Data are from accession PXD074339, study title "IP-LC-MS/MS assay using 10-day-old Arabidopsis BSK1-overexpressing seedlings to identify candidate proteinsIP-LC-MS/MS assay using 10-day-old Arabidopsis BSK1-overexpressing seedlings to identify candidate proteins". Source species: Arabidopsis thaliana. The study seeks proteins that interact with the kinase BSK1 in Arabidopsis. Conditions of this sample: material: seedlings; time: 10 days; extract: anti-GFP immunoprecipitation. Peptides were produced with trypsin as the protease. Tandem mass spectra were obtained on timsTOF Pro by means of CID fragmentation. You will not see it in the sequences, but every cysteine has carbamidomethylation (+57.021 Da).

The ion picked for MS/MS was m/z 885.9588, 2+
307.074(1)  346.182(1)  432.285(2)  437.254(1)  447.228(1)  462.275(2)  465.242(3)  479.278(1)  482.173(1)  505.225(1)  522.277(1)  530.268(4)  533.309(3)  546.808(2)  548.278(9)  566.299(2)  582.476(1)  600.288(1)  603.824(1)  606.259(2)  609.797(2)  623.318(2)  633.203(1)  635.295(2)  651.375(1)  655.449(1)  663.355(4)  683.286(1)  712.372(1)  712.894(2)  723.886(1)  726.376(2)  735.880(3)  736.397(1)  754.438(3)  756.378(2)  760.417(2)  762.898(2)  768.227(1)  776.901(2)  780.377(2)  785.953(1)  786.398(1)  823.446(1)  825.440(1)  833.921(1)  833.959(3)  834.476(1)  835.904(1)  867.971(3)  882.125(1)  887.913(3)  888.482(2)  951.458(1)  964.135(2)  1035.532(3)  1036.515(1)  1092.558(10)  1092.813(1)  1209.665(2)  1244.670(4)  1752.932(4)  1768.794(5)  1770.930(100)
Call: ISTYTIGPFQSSKGER [90%]
Mods: none; Calculated mass: 1769.8948 Da; Precursor error: +4.6 ppm; Bonds covered: 5 of 15; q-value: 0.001; Order not shown by the fragments: I1-Y4, P8-Q10, S11-R16
Peak annotations: y6 = 663.355; y9 = 1035.532; y10 = 1092.558; b4 = 465.242; b5 = 566.299; b7 = 736.397; y13-H2O++ = 726.376; y14-H2O++ = 776.901; b4-H2O = 447.228; b5-H2O = 548.278; precursor = 1770.930